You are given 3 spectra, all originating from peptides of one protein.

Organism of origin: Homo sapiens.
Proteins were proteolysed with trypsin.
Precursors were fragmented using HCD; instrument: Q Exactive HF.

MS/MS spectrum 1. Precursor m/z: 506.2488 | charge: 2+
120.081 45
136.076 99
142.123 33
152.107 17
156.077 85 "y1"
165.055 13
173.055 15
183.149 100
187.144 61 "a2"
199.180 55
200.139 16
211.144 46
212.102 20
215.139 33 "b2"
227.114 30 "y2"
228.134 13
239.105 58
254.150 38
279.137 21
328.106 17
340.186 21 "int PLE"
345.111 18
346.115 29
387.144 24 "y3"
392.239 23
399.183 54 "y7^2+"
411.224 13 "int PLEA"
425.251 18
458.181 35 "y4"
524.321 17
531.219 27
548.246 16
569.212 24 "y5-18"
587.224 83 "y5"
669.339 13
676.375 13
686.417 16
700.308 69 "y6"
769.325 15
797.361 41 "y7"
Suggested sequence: LTPLEAC[+57.0215]AH
Certainty: 99%

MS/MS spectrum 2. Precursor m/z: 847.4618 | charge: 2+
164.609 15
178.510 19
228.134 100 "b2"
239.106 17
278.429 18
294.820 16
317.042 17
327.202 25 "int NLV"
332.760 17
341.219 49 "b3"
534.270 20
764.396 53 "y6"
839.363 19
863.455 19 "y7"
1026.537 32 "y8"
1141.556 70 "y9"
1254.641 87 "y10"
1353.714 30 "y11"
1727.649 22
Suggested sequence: LNLVLDYVPETVYR
Certainty: 99%

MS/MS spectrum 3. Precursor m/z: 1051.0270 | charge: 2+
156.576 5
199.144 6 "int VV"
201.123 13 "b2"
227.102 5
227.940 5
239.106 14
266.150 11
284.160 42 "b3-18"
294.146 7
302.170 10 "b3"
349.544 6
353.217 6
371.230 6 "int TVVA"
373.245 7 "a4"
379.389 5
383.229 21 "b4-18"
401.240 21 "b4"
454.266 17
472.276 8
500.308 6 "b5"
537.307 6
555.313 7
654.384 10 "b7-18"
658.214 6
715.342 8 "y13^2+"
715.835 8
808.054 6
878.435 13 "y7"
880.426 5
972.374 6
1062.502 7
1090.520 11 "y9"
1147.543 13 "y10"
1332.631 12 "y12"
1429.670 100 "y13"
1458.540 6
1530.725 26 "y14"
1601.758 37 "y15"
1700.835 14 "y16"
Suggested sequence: VTTVVATPGQGPDRPQEVSY
Certainty: 99%

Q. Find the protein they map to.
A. Glycogen synthase kinase-3 beta (GSK3B, P49841).

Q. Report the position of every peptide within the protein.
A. VTTVVATPGQGPDRPQEVSY (37-56), LNLVLDYVPETVYR (128-141), LTPLEACAH (329-337).

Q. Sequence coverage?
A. 10% coverage, from 43 of 420 residues.